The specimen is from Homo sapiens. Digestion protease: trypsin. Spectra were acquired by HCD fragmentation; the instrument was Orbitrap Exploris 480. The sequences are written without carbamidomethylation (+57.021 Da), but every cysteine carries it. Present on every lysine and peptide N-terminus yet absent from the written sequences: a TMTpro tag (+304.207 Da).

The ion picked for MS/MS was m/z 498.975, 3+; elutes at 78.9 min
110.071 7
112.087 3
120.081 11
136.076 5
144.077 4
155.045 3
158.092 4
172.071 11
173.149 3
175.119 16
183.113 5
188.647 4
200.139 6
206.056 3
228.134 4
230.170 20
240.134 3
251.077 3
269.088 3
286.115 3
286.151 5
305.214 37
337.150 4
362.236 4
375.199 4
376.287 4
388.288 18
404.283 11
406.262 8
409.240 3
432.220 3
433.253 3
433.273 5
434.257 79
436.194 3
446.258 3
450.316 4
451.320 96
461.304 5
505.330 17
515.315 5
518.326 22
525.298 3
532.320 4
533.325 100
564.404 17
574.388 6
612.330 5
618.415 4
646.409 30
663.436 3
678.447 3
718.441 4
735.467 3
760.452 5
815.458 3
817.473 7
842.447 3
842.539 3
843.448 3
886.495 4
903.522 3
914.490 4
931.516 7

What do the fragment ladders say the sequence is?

The precursor appears at m/z 498.975 with charge 3+; its neutral mass is 1493.903 Da.

Reading the y ions from the C-terminus, with water plus a proton (19.018) as the start:
y1 451.320: +432.302 = K(+304.21)
y2 564.404: +113.084 = L/I
y3 678.447: +114.043 = N
y4 735.467: +57.020 = G
Mass difference, last y ion to MH+: 759.44 = a gap that this step does not resolve

b series, N-terminal end first, starting from the mass of a proton (1.007):
b1 434.257: +433.250 = E with the terminal +304.21
b2 533.325: +99.068 = V
b3 646.409: +113.084 = L/I
b4 760.452: +114.043 = N
b5 817.473: +57.021 = G
b6 931.516: +114.043 = N
Last b -> MH+ - H2O (whole peptide): 545.38 = possibly K(+304.21) + L/I

EVINGNIK, calculated mass 1493.906 Da, is the peptide that was matched. Caveat: nothing in these steps tells L from I.

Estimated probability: 99%
Fragment matches: {"b2": 533.33, "y1": 451.32, "b1": 434.26, "intact tag": 305.21, "b3": 646.41, "a2": 505.33, "y2": 564.40, "internal-NG": 172.07, "a1": 406.26, "b5": 817.47, "b6": 931.52, "internal-IN-CO": 200.14, "b4": 760.45, "b2-H2O": 515.32, "b6-NH3": 914.49, "y4-NH3": 718.44, "a3": 618.42, "internal-IN": 228.13, "internal-NG-CO": 144.08, "y4": 735.47, "internal-NGN": 286.12, "y3": 678.45, "a6": 903.52}